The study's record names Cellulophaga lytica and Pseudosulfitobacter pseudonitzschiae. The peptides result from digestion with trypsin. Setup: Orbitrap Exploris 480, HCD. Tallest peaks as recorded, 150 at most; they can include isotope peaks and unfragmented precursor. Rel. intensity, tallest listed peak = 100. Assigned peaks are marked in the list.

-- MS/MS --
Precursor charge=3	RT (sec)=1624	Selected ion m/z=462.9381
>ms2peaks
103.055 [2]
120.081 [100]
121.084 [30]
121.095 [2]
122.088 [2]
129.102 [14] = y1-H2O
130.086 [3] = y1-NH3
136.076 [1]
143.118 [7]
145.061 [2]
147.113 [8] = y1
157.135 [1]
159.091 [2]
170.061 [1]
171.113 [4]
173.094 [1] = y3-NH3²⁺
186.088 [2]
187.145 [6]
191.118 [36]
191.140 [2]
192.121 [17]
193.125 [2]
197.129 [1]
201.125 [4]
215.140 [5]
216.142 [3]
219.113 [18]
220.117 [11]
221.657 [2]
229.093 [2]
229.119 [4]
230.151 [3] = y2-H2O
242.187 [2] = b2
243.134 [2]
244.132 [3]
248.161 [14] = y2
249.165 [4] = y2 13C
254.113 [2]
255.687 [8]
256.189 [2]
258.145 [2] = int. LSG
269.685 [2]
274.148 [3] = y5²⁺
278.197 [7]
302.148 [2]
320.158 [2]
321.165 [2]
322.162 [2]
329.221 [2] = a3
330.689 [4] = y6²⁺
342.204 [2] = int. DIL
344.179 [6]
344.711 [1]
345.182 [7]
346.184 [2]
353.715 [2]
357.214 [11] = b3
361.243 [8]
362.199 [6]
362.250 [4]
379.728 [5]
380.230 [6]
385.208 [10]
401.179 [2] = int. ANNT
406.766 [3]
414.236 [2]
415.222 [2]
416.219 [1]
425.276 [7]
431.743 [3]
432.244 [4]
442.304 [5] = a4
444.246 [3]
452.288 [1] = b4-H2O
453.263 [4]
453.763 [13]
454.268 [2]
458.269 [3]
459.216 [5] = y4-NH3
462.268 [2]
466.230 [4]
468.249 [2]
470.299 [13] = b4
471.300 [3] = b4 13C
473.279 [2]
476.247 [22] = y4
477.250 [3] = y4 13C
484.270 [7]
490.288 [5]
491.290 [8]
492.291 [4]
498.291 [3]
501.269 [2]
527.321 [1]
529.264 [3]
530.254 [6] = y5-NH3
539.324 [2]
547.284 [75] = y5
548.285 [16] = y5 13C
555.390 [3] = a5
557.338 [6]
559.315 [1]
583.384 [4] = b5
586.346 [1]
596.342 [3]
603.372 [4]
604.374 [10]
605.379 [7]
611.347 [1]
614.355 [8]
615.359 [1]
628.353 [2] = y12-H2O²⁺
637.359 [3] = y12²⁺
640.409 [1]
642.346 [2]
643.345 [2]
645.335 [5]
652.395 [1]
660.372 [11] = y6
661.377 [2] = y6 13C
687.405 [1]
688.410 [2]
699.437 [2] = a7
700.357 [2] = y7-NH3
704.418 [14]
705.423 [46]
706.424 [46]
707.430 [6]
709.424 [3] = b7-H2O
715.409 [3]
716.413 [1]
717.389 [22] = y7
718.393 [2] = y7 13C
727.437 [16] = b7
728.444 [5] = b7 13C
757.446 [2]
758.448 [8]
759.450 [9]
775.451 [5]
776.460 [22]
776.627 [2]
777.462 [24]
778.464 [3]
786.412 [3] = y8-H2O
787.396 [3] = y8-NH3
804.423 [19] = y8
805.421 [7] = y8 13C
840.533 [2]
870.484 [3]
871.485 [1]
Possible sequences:
#1 IKDILSGLANNTK	high
Modifications: none; Elemental formula: C60H107N17O20; Error: +3.3 ppm; Backbone bonds with an ion: 11 of 12; Residues the ladder does not order: none
Looks chimeric with: FATLELTK (2+), giving b2 219.113, y3 361.243, y4 490.288, y5 603.372, y6 704.418